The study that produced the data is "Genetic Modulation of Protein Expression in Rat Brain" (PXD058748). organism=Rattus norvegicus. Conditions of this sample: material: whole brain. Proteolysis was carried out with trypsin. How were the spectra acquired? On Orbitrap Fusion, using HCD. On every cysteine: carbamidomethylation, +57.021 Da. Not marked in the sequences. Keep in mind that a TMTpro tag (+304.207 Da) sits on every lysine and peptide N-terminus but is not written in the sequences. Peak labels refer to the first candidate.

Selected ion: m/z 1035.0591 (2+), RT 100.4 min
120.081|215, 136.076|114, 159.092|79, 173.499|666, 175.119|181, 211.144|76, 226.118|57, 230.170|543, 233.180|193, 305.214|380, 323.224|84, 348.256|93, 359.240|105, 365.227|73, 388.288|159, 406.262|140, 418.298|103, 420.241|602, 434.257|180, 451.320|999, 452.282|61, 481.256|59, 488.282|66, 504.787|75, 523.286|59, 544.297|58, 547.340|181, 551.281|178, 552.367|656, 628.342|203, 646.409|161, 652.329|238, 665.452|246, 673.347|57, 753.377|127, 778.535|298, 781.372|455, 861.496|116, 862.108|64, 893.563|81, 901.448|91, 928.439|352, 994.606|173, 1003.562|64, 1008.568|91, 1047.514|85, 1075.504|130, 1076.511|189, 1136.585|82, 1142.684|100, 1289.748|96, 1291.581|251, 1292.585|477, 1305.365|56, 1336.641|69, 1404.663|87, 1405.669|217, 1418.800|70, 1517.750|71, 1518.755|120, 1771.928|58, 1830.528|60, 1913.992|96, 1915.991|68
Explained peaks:
451.320  y1
552.367  y2
665.452  y3
778.535  y4
893.563  y5
994.606  y6
420.241  b1
551.281  b2
652.329  b3
781.372  b4
928.439  b5
1075.504  b6
1291.581  b8
1404.663  b9
1517.750  b10
523.286  a2
753.377  a4
1047.514  a6
120.081  imm(F)
305.214  tag ion
1518.755  b10 M+1
Best candidate: DMTEFFTDLITK
How sure: secure, 99%
PTMs: only the fixed ones
Formula: C82[13C]14H151N15[15N]4O28S
Calculated mass: 2068.1048 Da
Mass error: -0.5 ppm
Intensity explained: 50%
Backbone bonds with an ion: 11 of 11
Protein: Ubiquitin carboxyl-terminal hydrolase 34 (Usp34, A0A8I5ZVK3)
Position in protein: 2019-2030
Measured neutral mass: 2068.104 Da
Order not fixed by the main ion series: none